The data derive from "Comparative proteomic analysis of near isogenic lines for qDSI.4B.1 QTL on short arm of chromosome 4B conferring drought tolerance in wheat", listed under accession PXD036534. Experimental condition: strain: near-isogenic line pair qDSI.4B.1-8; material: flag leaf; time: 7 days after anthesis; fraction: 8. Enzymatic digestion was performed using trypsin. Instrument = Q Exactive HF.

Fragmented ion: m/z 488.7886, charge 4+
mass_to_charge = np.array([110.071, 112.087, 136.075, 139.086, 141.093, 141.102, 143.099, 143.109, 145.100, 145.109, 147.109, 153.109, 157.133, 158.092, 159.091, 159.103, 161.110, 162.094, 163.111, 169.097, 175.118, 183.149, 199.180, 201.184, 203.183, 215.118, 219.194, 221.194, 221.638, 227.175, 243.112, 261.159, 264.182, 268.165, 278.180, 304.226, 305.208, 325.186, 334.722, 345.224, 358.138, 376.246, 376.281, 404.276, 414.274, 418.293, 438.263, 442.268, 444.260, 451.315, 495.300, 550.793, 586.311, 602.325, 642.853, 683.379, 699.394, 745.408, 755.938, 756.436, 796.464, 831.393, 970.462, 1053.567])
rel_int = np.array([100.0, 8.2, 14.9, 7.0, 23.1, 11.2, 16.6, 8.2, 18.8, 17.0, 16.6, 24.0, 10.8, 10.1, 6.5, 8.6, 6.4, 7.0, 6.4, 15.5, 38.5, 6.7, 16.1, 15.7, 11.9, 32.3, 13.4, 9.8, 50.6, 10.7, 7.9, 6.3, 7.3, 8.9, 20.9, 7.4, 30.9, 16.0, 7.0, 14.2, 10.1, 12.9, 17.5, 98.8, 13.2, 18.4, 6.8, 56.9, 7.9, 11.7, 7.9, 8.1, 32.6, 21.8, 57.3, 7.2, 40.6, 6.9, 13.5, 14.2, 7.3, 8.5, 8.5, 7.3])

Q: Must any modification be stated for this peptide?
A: Yes. The peptide carries the following: an iTRAQ 8-plex tag on the N-terminus.

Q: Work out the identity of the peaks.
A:
175.118 → y1 +R
345.224 → y3 +LG
602.325 → y5 +QE
831.393 → y7 +ND
550.793 → y9^2 +IR
586.311 → y10^2 +A
642.853 → y11^2 +L
699.394 → y12^2 +L
755.938 → y13^2 +L
442.268 → b1 +[+304.2054]-H
221.638 → b1^2
278.180 → b2^2 +L
334.722 → b3^2 +L
158.092 → y1-17
970.462 → y8-17
414.274 → a1
199.180 → int(LL-28)
227.175 → int(LL)
110.071 → imm. H
112.087 → imm. R-17
756.436 → y13^2 iso1

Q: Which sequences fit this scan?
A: [+304.2054]-HLLLAIRNDQELGR (confidence 0.99)

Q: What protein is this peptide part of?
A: Histone H2A.2.1 (P02276), residues 89 to 102; the same sequence is also encoded elsewhere (other genes: 7).

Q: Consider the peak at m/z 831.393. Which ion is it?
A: At m/z 831.393 the ion is y7, which denotes the last 7 residues (NDQELGR), charge 1+.